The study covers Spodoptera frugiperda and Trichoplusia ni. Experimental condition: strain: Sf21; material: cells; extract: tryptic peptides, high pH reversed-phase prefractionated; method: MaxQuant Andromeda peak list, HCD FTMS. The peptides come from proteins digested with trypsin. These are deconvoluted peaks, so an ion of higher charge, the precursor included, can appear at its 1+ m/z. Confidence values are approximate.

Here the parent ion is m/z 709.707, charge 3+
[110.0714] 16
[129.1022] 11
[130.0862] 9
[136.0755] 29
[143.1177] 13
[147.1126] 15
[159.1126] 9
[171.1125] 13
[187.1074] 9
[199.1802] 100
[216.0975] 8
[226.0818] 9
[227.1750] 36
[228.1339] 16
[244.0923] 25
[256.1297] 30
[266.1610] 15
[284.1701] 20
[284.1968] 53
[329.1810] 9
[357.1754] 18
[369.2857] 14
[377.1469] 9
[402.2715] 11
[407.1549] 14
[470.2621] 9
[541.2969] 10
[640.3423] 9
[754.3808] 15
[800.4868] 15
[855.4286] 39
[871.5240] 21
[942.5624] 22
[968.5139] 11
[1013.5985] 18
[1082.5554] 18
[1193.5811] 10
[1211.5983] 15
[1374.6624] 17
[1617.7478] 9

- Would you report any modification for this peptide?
  None.

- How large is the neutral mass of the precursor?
  By the relation M = (m/z − 1.00728) × 3, M is 2126.099 Da.

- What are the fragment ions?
  y1 +K at 147.1126 | y2 +H at 284.1701 | y5 +NEL at 640.3423 | y6 +N at 754.3808 | y7 +T at 855.4286 | y8 +L at 968.5139 | y9 +N at 1082.5554 | y10 +E at 1211.5983 | y11 +Y at 1374.6624 | y13 +NE at 1617.7478 | b2 +IL at 227.1750 | b3 +G at 284.1968 | y1-H2O at 129.1022 | y1-NH3 at 130.0862 | y2-H2O at 266.1610 | y10-H2O at 1193.5811 | a2 at 199.1802 | LG-CO internal at 143.1177 | LG internal at 171.1125 | TN internal at 216.0975 | NE-H2O internal at 226.0818 | IN internal at 228.1339 | NE internal at 244.0923 | NLT internal at 329.1810 | INE internal at 357.1754 | NEY internal at 407.1549 | LINE internal at 470.2621 | Imm-H at 110.0714 | Imm-Y at 136.0755

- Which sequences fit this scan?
  ILGLINEYENLTNNELHK
Match probability: 0.99